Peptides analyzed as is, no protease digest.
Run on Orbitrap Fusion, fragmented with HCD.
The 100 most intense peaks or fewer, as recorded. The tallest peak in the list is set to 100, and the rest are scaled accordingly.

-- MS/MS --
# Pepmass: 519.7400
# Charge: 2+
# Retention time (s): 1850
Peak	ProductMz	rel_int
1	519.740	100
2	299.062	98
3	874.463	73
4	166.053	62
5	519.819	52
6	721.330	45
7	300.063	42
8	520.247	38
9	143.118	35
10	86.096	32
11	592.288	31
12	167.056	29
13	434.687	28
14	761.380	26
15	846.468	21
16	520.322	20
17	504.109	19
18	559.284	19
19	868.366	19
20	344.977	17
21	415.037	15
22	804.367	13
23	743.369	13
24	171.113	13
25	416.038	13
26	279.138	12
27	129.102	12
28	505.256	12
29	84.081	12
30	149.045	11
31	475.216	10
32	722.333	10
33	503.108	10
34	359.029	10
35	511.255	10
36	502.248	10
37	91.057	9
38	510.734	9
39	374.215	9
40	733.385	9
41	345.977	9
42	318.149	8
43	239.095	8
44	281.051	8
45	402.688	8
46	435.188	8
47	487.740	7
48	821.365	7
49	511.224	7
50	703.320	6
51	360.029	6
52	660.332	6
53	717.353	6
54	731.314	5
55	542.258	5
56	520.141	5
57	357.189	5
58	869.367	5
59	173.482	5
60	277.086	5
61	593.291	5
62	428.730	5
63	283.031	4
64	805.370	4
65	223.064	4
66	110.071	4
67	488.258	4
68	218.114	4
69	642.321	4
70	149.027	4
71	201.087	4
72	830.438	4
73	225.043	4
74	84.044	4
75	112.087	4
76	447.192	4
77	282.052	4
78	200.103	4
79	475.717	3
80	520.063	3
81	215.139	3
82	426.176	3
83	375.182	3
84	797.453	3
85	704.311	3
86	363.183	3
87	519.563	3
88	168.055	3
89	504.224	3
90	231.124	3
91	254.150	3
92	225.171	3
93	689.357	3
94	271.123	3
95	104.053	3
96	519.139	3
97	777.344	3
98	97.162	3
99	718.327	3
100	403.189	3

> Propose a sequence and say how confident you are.
GLM[Oxidation]ESMRQA - high, 99%

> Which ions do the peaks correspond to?
- 84.044: E-H2O immonium
- 86.096: L/I immonium
- 104.053: M immonium
- 112.087: R-NH3 immonium
- 143.118: a2
- 171.113: b2
- 200.103: y2-H2O
- 201.087: y2-NH3
- 218.114: y2
- 254.150: b3-CH4SO
- 318.149: b3
- 357.189: y3-NH3
- 374.215: y3
- 375.182: int SMR
- 402.688: y7-CH4SO 2+
- 403.189: y7-CH4SO 2+ iso1
- 426.176: y7-NH3 2+
- 434.687: y7 2+
- 435.188: y7 2+ iso1
- 447.192: b4
- 475.216: b8 2+
- 475.717: b8 2+ iso1
- 487.740: prec-CH4SO 2+
- 504.224: int ESMR
- 505.256: y4
- 510.734: prec-H2O 2+
- 511.224: prec-NH3 2+
- 519.740: prec 2+
- 592.288: y5
- 593.291: y5 iso1
- 703.320: y6-H2O
- 704.311: y6-NH3
- 721.330: y6
- 722.333: y6 iso1
- 804.367: y7-CH4SO
- 805.370: y7-CH4SO iso1
- 821.365: b7
- 868.366: y7
- 869.367: y7 iso1
Another precursor seems to contribute: RLSSDTTLM[Oxidation]/2 at m/z 520.26, with y1 166.053, y2 279.138, b5 559.284, b6 660.332, b7 761.380, b8 874.463